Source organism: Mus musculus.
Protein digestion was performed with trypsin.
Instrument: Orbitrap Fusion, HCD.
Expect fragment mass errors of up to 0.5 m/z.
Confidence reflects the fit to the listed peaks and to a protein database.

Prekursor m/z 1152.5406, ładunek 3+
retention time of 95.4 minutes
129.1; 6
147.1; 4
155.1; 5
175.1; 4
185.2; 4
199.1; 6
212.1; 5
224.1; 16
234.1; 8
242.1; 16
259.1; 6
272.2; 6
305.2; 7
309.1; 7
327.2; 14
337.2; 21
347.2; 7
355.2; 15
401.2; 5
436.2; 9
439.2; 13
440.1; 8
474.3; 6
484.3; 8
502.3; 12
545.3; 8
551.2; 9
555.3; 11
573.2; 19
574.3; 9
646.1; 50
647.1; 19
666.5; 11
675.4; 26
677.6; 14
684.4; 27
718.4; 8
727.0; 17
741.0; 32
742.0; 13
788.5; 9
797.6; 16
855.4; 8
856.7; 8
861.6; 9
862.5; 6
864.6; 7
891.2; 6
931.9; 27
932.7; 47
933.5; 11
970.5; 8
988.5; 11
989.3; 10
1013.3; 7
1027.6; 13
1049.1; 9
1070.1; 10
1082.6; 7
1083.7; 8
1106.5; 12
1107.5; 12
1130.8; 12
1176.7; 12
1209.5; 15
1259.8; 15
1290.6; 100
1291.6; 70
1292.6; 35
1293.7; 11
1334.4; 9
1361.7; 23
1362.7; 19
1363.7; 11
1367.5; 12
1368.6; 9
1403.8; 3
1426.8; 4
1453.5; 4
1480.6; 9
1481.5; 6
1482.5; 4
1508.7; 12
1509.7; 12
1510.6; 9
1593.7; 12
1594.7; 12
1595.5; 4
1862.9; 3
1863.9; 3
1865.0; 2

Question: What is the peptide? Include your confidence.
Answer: MEEREAGCSSETGLLPGSIFAPSGANSLLDMASK 0.99

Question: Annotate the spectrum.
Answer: 129.1: y1-18, 147.1: y1, 234.1: y2, 305.2: y3, 436.2: y4, 551.2: y5, 646.1: y13(2+), 675.4: b5, 684.4: b13(2+), 718.4: a6, 741.0: b14(2+), 797.6: b15(2+), 855.4: y17(2+), 864.6: y8, 931.9: y19(2+), 988.5: y20(2+), 1083.7: b21(2+), 1106.5: y11, 1209.5: b11, 1290.6: y13, 1291.6: y13 isotope, 1361.7: y14, 1362.7: y14 isotope, 1367.5: b13, 1368.6: b13 isotope, 1453.5: b29(2+), 1480.6: b14, 1481.5: b14 isotope, 1508.7: y15, 1509.7: y15 isotope, 1593.7: b15, 1594.7: b15 isotope, 1862.9: y19, 1863.9: y19 isotope

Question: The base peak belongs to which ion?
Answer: m/z 1290.6 is assigned as y13, that is, the last 13 residues (PSGANSLLDMASK), charge 1+.

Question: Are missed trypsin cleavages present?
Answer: Cleavage was missed after R4, for a total of 1.